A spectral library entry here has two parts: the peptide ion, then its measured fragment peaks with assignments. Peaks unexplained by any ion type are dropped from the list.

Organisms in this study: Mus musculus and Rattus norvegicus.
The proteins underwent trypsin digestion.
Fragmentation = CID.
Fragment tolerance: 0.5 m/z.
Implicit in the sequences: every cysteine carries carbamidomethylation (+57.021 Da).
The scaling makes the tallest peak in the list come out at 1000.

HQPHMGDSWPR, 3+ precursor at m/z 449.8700
249.10 : 239 [b2-17]
250.66 : 371 [b4(2+)]
266.03 : 281 [b2]
272.12 : 112 [y2]
316.09 : 143 [b5(2+)]
402.15 : 277 [b7(2+)]
424.65 : 454 [y7(2+)]
493.25 : 151 [y8(2+)]
500.22 : 596 [b4]
532.75 : 144 [y9-18(2+)]
541.79 : 586 [y9(2+)]
545.26 : 471 [y4]
660.29 : 217 [y5]
717.32 : 1000 [y6]
718.41 : 122 [y6 M+1]
848.34 : 351 [y7]
Probability correct: 0.99

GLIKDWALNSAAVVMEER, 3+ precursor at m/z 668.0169
304.18 : 200 [y2]
433.23 : 313 [y3]
540.88 : 301 [b10-18(2+)]
549.72 : 290 [b10(2+)]
564.22 : 1000 [y4]
576.41 : 296 [b11-18(2+)]
585.59 : 363 [b11(2+)]
620.83 : 496 [b12(2+)]
670.42 : 157 [b13(2+)]
711.14 : 241 [b14-18(2+)]
719.87 : 594 [b14(2+)]
762.41 : 838 [y6]
784.59 : 266 [b7]
785.44 : 279 [b15(2+)]
833.52 : 645 [y7]
850.08 : 227 [b16(2+)]
897.60 : 236 [b8]
914.59 : 161 [b17(2+)]
Probability correct: 0.99

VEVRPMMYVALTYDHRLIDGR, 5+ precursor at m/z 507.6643
201.02 : 141 [a2]
229.03 : 88 [b2]
232.07 : 208 [y2]
415.85 : 233 [y10(3+)]
433.83 : 634 [y7(2+)]
453.74 : 321 [y11(3+)]
477.31 : 286 [y12(3+)]
572.92 : 699 [y9(2+)]
588.88 : 273 [b10(2+)]
623.43 : 1000 [y10(2+)]
679.98 : 614 [y11(2+)]
706.49 : 291 [y12-18(2+)]
712.24 : 112 [b6]
715.45 : 878 [y12(2+)]
765.08 : 231 [y13(2+)]
1006.49 : 114 [b8]
Probability correct: 0.99